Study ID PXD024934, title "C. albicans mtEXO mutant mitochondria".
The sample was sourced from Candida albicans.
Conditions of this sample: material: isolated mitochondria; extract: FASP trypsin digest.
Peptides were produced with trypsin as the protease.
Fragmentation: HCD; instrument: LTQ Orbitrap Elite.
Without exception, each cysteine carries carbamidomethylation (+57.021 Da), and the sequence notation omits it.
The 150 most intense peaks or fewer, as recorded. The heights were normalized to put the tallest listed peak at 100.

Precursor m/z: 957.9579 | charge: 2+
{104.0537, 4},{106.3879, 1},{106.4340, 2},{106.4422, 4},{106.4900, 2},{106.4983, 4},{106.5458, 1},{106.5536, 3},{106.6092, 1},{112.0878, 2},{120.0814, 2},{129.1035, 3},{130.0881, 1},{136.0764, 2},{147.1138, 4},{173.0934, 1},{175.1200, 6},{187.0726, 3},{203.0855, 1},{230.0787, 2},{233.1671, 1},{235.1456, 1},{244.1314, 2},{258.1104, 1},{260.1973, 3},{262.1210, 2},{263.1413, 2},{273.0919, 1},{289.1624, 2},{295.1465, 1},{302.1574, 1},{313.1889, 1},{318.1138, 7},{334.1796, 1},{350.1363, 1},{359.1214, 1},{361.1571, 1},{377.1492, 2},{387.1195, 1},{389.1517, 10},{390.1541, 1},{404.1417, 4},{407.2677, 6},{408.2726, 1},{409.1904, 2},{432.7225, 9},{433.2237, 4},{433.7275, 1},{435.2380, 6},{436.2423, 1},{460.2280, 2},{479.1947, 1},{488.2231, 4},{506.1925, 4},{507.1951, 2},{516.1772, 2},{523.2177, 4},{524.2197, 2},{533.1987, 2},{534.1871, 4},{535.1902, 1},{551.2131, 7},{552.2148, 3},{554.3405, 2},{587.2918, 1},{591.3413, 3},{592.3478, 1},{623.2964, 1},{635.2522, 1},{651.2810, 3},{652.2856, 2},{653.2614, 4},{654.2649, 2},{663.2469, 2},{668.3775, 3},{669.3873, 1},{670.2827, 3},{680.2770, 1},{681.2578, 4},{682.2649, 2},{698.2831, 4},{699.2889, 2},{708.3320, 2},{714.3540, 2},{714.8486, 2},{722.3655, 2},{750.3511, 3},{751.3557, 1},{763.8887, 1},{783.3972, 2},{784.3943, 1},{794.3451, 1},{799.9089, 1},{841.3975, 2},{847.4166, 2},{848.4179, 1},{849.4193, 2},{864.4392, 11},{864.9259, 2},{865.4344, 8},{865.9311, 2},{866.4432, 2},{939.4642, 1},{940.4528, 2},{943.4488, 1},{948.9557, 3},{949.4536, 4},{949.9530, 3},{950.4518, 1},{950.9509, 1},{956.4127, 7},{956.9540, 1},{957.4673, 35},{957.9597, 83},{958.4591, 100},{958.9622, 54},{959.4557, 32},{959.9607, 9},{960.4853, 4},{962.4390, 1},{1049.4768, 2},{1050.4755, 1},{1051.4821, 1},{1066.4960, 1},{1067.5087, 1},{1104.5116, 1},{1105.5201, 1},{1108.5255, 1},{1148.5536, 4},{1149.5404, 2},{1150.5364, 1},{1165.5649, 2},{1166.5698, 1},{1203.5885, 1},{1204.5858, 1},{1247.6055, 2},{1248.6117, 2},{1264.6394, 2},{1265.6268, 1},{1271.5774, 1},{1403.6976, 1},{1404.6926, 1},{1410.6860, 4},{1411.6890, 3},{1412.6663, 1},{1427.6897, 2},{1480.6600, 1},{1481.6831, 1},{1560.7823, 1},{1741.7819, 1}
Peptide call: GEMAVYVVSDGSERPYR
Assignment confidence: high
Molecular formula: C82H127N23O28S; Share of listed intensity explained: 61%; Bonds covered: 11 of 16; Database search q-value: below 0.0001; From protein: Nuc2p (NUC2, Q5AH07); Position in protein: 420-436; Measured neutral mass: 1913.901 Da
Annotated peaks: 958.46: parent 2+ iso1 | 957.96: parent 2+ | 958.96: parent 2+ iso2 | 959.46: parent 2+ iso3 | 864.44: y7 | 389.15: b4 | 318.11: b3 | 435.24: y3 | 175.12: y1 | 488.22: b5 | 949.45: parent-NH3 2+ | 104.05: Imm-M | 1410.69: y12-NH3 | 1148.55: y10-NH3 | 187.07: b2 | 750.35: b7 | 591.34: y4 | 948.96: parent-H2O 2+ | 949.95: parent-NH3 2+ iso1 | 651.28: b6 | 1411.69: y12-NH3 iso1 | 136.08: Imm-Y | 864.93: y15 2+ | 1049.48: y9-NH3 | 1247.61: y11-NH3 | 714.35: y12 2+ | 847.42: y7-NH3 | 1248.61: y11-NH3 iso1 | 1165.56: y10 | 849.42: b8 | 460.23: a5 | 112.09: Imm-R-NH3 | 1427.69: y12 | 1264.64: y11 | 652.29: b6 iso1 | 1050.48: y9-NH3 iso1 | 1066.50: y9 | 302.16: internal MAV | 1051.48: y9-NH3 iso2 | 950.45: parent-NH3 2+ iso2 | 848.42: y7-NH3 iso1 | 436.24: y3 iso1 | 361.16: a4 | 390.15: b4 iso1 | 1067.51: y9 iso1 | 950.95: parent-NH3 2+ iso3 | 763.89: y13 2+ | 751.36: b7 iso1 | 334.18: internal AVY | 1166.57: y10 iso1 | 592.35: y4 iso1 | 962.44: y8-NH3